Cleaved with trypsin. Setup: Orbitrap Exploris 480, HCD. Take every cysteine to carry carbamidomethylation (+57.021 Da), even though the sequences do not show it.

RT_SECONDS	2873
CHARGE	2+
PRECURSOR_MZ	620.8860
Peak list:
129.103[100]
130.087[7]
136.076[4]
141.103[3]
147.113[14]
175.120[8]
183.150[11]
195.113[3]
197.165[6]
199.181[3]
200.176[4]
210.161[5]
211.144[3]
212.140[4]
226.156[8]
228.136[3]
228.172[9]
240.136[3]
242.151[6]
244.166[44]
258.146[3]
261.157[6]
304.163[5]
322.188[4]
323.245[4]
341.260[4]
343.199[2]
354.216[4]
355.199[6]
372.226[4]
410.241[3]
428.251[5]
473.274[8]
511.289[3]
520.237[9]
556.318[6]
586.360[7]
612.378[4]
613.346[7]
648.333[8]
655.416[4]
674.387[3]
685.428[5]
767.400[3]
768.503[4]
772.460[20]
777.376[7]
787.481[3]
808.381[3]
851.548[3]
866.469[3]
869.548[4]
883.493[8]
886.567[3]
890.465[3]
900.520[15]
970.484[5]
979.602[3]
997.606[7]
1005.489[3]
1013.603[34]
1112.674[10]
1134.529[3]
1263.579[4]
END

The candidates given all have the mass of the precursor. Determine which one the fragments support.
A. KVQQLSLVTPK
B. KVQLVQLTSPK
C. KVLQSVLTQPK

C.

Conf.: 99%
Marked peaks:
- y1-H2O, 129.103
- y1-NH3, 130.087
- y1, 147.113
- a2, 200.176
- b2-H2O, 210.161
- b2-NH3, 211.144
- y2-H2O, 226.156
- b2, 228.172
- int LQ, 242.151
- y2, 244.166
- b3-H2O, 323.245
- b3, 341.260
- int LTQ, 343.199
- y3-H2O, 354.216
- y3-NH3, 355.199
- y3, 372.226
- int VLQS, 428.251
- y4, 473.274
- y5, 586.360
- parent-NH3 2+, 612.378
- b6, 655.416
- y6, 685.428
- b7, 768.503
- y7, 772.460
- b8, 869.548
- y8-NH3, 883.493
- y8, 900.520
- b9-H2O, 979.602
- b9, 997.606
- y9, 1013.603
- y10, 1112.674
Likely also present: KVQQIEEDLEKSEER, charge 3, m/z 620.65; its peaks: y1 175.120, y2 304.163, y4 520.237, y5 648.333, y6 777.376, y7 890.465, b8 970.484, y8 1005.489, y9 1134.529, y10 1263.579